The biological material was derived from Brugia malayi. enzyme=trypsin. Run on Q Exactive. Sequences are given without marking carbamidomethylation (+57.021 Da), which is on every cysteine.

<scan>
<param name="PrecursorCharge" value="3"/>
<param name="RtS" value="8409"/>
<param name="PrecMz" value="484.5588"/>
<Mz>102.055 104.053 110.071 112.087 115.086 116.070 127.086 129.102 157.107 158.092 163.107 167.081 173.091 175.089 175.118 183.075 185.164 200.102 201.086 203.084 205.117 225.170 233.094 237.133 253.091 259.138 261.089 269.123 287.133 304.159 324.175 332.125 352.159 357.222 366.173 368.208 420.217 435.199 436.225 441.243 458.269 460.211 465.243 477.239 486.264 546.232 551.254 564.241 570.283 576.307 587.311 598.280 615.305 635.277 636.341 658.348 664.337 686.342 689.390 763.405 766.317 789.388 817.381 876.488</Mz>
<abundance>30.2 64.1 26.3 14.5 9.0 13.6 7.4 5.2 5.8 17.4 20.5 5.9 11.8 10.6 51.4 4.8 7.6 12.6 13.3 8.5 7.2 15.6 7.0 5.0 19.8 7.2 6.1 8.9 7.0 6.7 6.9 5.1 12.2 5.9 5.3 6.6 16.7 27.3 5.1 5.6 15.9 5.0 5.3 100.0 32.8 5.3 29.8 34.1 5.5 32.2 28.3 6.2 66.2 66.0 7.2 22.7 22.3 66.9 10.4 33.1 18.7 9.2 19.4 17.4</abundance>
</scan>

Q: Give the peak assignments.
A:
175.118,y1
304.159,y2
435.199,y3
564.241,y4
635.277,y5
766.317,y6
357.222,b3
486.264,b4
615.305,b5
686.342,b6
817.381,b7
157.107,y1-H2O
158.092,y1-NH3
287.133,y2-NH3
546.232,y4-H2O
127.086,b2-NH3^2
598.280,b5-NH3
458.269,a4
587.311,a5
658.348,a6
789.388,a7
173.091,internal-EA-CO
175.089,internal-AM-CO
183.075,internal-EA-H2O
201.086,internal-EA
203.084,internal-AM
233.094,internal-EM-CO
261.089,internal-EM
332.125,internal-EAM
102.055,immonium E
104.053,immonium M
112.087,immonium R-NH3

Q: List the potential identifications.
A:
  RLSEEAMAEMER (confidence 99%)

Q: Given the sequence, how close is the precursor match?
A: The theoretical m/z is 484.5588, which gives an error of +0.1 ppm.

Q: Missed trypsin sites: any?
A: 1; cleavage was missed after R1.